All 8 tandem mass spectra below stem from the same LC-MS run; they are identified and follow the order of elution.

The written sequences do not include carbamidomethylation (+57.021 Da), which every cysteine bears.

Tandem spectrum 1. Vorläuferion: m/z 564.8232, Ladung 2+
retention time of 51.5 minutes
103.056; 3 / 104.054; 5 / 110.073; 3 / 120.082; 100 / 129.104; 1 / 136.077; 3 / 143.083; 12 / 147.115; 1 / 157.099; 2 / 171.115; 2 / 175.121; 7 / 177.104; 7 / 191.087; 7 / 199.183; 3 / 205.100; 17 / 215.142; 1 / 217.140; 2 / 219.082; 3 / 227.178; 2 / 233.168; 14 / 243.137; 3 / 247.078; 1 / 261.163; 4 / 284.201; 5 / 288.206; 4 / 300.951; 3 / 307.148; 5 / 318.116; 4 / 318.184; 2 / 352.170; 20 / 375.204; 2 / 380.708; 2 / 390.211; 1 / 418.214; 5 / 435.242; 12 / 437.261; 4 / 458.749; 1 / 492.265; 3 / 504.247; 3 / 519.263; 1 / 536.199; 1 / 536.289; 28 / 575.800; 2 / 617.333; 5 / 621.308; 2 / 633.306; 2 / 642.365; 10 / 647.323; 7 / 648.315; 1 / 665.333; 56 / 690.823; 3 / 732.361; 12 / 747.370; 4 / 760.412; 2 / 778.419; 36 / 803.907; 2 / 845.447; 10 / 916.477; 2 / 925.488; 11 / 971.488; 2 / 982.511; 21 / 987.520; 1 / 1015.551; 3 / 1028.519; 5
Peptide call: LGIIDIEAER, probability 0.90
Assigned peaks: y6 at 732.361 | y7 at 845.447 | y1 at 175.121 | y5 at 617.333 | b3 at 284.201 | y9 at 1015.551 | y4 at 504.247 | y3 at 375.204 | b2 at 171.115

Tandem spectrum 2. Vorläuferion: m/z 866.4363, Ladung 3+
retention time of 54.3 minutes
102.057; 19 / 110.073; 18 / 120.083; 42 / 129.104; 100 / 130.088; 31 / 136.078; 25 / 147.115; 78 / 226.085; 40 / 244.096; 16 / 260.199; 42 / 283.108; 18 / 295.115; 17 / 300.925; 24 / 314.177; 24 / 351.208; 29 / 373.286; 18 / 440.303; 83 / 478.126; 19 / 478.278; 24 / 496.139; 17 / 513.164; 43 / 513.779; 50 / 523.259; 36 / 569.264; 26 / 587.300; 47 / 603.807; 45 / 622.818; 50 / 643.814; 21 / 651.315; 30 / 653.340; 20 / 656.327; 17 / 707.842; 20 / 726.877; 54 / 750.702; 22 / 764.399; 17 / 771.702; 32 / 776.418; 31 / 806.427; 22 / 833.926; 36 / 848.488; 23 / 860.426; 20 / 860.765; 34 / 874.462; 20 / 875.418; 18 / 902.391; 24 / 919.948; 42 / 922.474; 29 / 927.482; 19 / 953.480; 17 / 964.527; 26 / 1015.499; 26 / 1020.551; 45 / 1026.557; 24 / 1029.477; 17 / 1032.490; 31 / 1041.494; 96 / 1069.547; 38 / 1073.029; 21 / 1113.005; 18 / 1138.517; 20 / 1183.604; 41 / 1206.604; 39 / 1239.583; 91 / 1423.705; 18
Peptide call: [Gln->pyro-Glu]-QVDKDFNAQKEQYGDQFAELLK, probability 0.90
Assigned peaks: y1-18 at 129.104 | y1 at 147.115 | y9 at 1020.551 | y2 at 260.199 | F immonium at 120.083 | y10 at 1183.604 | prec-17^3 at 860.765 | y1-17 at 130.088 | b5 at 569.264 | Y immonium at 136.078 | internal AEL at 314.177 | y7 at 848.488 | b11^2 at 643.814 | b12^2 at 707.842 | prec-18^3 at 860.426 | E immonium at 102.057 | y3 at 373.286 | b19^2 at 1113.005 | y12-17 at 1423.705 | b9 at 1029.477

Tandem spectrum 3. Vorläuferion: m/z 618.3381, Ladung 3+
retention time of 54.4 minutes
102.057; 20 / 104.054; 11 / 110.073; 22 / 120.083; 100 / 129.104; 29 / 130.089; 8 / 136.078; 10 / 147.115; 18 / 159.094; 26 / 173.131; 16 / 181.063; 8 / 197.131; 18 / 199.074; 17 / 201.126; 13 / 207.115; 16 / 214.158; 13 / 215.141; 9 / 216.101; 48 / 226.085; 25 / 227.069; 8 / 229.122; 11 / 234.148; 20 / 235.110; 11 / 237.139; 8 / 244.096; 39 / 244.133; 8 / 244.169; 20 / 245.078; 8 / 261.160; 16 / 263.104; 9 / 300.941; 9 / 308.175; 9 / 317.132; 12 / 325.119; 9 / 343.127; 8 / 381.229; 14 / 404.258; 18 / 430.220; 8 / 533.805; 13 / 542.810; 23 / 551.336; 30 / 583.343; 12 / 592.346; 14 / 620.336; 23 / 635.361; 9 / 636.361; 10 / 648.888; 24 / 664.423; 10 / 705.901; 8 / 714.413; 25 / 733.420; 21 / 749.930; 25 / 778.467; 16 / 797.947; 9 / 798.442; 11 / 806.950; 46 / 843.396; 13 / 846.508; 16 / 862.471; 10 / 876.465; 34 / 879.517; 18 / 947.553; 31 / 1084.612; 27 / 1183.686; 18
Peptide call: QLFDEVELTNIAVHPK, probability 0.90
Assigned peaks: F immonium at 120.083 | y5 at 551.336 | y1-18 at 129.104 | H immonium at 110.073 | E immonium at 102.057 | y2 at 244.169 | y1 at 147.115 | y8 at 879.517 | y7 at 778.467 | y3 at 381.229 | a2 at 214.158 | b7-18 at 843.396 | y6 at 664.423 | internal AVH at 308.175 | y1-17 at 130.089
Another precursor seems to contribute: NENAMIVHTLITDGLSK [z=3] - y2 at 234.148 | b2 at 244.096 | y4 at 404.258 | y6 at 620.336 | y7 at 733.420 | y8 at 846.508 | y9 at 947.553 | y10 at 1084.612 | y11 at 1183.686

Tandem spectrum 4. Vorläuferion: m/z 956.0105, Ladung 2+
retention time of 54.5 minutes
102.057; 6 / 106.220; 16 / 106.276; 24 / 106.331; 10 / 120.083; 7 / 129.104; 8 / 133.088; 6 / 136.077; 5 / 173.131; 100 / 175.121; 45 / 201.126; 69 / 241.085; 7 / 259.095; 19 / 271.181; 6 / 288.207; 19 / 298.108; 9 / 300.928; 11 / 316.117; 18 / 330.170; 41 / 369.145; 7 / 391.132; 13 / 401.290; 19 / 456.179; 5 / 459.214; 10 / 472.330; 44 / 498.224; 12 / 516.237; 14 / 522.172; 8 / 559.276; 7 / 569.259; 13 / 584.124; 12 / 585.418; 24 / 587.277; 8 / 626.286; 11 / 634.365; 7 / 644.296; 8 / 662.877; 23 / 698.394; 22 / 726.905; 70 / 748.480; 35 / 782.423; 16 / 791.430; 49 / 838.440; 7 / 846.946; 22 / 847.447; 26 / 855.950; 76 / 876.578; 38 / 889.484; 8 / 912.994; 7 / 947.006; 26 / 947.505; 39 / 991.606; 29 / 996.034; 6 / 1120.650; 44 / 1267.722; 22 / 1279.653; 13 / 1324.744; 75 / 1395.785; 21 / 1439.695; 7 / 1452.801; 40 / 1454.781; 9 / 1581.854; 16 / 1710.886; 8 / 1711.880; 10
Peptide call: SIEEGAGFEDKYIALLR, probability 0.99
Assigned peaks: a2 at 173.131 | y15^2 at 855.950 | y11 at 1324.744 | y13^2 at 726.905 | b2 at 201.126 | y14^2 at 791.430 | y1 at 175.121 | y4 at 472.330 | y9 at 1120.650 | b3 at 330.170 | y13 at 1452.801 | prec-17^2 at 947.505 | y7 at 876.578 | y6 at 748.480 | y8 at 991.606 | y15-18^2 iso1 at 847.447 | prec-18^2 at 947.006 | y5 at 585.418 | y11^2 at 662.877 | y15-18^2 at 846.946 | y10 at 1267.722 | y12^2 at 698.394 | y12 at 1395.785 | y2 at 288.207 | y3 at 401.290 | internal EE at 259.095 | internal EEG at 316.117 | y14 at 1581.854 | y14-18^2 at 782.423 | b5 at 516.237 | b6-18 at 569.259 | b5-18 at 498.224 | b7-18 at 626.286 | b4 at 459.214 | y15 iso1 at 1711.880 | internal EEG-18 at 298.108 | b7 at 644.296 | b6 at 587.277 | y15 at 1710.886 | internal EE-18 at 241.085 | b13 at 1439.695 | a6 at 559.276 | y10^2 at 634.365 | F immonium at 120.083 | E immonium at 102.057 | y2-17 at 271.181 | Y immonium at 136.077

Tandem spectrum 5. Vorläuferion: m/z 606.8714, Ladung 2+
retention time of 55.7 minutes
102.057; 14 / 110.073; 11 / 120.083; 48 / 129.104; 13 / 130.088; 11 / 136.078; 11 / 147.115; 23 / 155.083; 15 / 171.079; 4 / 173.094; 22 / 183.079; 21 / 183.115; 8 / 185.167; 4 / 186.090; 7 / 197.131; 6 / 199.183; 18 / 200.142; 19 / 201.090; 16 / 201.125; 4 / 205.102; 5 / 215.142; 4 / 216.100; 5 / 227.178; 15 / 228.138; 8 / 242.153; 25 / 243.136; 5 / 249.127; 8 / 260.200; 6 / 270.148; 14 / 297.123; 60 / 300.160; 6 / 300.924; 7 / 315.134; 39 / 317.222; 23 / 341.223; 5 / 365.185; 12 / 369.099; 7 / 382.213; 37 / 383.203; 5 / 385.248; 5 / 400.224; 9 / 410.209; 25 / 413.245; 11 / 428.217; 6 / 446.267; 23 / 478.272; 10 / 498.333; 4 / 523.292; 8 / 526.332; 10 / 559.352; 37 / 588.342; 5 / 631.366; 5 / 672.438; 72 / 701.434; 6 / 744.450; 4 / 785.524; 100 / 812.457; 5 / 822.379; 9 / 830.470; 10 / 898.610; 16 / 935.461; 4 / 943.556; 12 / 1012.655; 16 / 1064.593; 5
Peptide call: EANILLIEGIK, probability 0.99
Assigned peaks: y7 at 785.524 | y6 at 672.438 | b3-18 at 297.123 | b3 at 315.134 | y5 at 559.352 | b4-18 at 410.209 | y3 at 317.222 | y1 at 147.115 | y4 at 446.267 | a2 at 173.094 | b2-18 at 183.079 | internal NI-28 at 200.142 | internal IL-28 at 199.183 | y8 at 898.610 | y9 at 1012.655 | b2 at 201.090 | internal IL at 227.178 | a1 at 102.057 | y1-18 at 129.104 | internal LIEG at 413.245 | y1-17 at 130.088 | a4 at 400.224 | internal NI at 228.138 | b5-18 at 523.292 | internal AN at 186.090 | internal IEG at 300.160 | b4 at 428.217 | y2 at 260.200 | internal IE at 243.136 | internal NIL at 341.223 | internal IE-28 at 215.142

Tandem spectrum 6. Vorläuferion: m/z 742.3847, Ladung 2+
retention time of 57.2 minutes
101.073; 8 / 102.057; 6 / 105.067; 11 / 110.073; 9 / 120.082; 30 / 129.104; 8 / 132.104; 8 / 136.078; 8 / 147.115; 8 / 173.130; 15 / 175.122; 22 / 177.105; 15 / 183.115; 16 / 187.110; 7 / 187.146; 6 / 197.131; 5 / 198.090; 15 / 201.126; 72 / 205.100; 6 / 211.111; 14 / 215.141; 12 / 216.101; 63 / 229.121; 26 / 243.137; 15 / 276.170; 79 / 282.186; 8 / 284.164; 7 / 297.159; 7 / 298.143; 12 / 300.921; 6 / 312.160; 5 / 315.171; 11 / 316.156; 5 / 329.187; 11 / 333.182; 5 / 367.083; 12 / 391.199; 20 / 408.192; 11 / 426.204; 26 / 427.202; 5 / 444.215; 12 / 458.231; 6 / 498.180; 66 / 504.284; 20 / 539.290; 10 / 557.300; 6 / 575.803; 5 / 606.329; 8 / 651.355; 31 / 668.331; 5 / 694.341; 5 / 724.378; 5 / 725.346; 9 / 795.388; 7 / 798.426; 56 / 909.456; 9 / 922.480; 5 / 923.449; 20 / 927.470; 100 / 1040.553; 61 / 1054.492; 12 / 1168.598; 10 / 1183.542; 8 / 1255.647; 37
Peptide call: EVSQIEFFIDTR, probability 0.99
Assigned peaks: y7 at 927.470 | y2 at 276.170 | a2 at 201.126 | internal SQ at 216.101 | y8 at 1040.553 | y6 at 798.426 | y10 at 1255.647 | y5 at 651.355 | F immonium at 120.082 | b2 at 229.121 | b4-18 at 426.204 | y1 at 175.122 | y4 at 504.284 | y3 at 391.199 | internal SQ-18 at 198.090 | internal IE at 243.137 | b2-18 at 211.111 | b4 at 444.215 | internal IE-28 at 215.141 | b3-18 at 298.143 | internal VSQ at 315.171 | internal SQI at 329.187 | b5-18 at 539.290 | y7-18 at 909.456 | Q immonium at 101.073 | internal VSQ-18 at 297.159 | internal VS at 187.110 | a1 at 102.057 | internal SQIE at 458.231 | b5 at 557.300 | y9-18^2 at 575.803 | b6-18 at 668.331 | b3 at 316.156

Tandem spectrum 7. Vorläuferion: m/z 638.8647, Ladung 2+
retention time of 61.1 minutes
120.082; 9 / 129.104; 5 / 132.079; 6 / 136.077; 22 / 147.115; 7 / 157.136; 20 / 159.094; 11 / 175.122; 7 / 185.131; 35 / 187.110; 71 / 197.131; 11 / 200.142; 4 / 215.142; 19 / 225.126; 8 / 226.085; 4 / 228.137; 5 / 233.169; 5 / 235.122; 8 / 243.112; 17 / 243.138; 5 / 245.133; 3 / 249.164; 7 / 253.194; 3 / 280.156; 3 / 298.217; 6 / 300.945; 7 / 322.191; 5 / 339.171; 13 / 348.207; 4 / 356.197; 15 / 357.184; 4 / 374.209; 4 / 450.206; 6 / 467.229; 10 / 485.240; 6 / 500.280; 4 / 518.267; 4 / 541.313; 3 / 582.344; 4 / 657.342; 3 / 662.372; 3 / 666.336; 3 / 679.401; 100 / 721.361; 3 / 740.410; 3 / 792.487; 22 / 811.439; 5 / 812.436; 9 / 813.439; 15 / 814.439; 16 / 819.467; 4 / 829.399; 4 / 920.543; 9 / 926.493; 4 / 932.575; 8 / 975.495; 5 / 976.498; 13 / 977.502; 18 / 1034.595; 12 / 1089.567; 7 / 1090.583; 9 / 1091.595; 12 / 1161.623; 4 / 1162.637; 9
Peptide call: ELNQLPFLFR, probability 0.99
Assigned peaks: y5 at 679.401 | y6 at 792.487 | a2 at 215.142 | internal LNQ at 356.197 | b3-18 at 339.171 | y8 at 1034.595 | b4-18 at 467.229 | F immonium at 120.082 | y7 at 920.543 | b2-18 at 225.126 | y1 at 175.122 | b4 at 485.240 | b2 at 243.138 | y2 at 322.191 | y4 at 582.344 | b3 at 357.184 | y5-17 at 662.372

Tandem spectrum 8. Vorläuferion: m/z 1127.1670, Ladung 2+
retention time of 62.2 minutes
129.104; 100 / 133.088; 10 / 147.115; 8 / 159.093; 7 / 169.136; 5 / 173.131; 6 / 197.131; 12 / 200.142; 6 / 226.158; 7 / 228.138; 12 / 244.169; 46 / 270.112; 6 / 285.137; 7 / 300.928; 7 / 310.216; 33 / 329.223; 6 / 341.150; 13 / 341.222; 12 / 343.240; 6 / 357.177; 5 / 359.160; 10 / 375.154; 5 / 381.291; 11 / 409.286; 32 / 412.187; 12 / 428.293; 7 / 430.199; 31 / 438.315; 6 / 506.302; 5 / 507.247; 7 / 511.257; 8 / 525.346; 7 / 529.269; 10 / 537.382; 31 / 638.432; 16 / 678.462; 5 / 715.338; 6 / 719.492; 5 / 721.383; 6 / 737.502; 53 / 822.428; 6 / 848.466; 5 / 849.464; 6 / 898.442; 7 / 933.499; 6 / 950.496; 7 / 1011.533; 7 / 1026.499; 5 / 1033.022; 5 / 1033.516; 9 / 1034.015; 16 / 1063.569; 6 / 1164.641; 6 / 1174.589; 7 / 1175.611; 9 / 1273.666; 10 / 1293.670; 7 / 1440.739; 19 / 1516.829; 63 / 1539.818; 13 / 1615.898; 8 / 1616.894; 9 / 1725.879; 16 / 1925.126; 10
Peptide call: SLKPVLVPMLIEANEIYVPK, probability 0.99
Assigned peaks: y1-18 at 129.104 | y13 at 1516.829 | b7 at 737.502 | y2 at 244.169 | internal PVL at 310.216 | internal PVLV at 409.286 | b6 at 638.432 | y14 iso1 at 1616.894 | y14 at 1615.898 | y1 at 147.115 | b5 at 525.346 | y2-18 at 226.158 | internal LKPV at 438.315 | y3 at 343.240 | b3 at 329.223 | a2 at 173.131 | b7-18 at 719.492 | y4 at 506.302

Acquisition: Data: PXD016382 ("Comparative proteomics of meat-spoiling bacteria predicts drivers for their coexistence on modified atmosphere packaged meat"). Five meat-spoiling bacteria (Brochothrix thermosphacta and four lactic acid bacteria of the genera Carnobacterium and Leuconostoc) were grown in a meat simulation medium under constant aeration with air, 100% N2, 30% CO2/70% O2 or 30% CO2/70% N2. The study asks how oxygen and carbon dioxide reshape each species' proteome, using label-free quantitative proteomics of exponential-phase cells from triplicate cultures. Sample details: material: bacterial cells; medium: meat simulation medium; time: exponential growth phase. enzyme=trypsin. Fragmentation by HCD; spectra measured on Q Exactive HF-X.